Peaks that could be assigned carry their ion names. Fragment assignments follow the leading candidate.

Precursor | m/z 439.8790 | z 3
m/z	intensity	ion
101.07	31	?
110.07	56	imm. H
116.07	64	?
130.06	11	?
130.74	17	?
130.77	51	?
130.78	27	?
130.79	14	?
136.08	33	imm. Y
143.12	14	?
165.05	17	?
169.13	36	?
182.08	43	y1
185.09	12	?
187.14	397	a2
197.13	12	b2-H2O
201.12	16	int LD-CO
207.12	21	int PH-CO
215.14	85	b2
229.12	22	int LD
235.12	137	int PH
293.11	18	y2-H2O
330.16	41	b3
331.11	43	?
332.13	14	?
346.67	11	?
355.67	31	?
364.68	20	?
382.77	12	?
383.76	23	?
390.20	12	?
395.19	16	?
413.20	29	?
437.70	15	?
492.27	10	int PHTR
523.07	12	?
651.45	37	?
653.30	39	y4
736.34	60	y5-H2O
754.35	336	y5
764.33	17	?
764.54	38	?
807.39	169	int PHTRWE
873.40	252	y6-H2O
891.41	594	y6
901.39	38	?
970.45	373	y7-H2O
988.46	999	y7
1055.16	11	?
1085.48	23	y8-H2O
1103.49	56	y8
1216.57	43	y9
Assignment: TLDPHTRWEY - 99%
Modifications: none
Explained intensity: 85%
Source protein: Hepatocyte growth factor (HGF, P14210)
Protein positions: 273-282

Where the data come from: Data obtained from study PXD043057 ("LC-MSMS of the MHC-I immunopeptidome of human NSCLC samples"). Organism of origin: Homo sapiens. Prep note: protease digestion skipped. MS/MS acquired on orbitrap.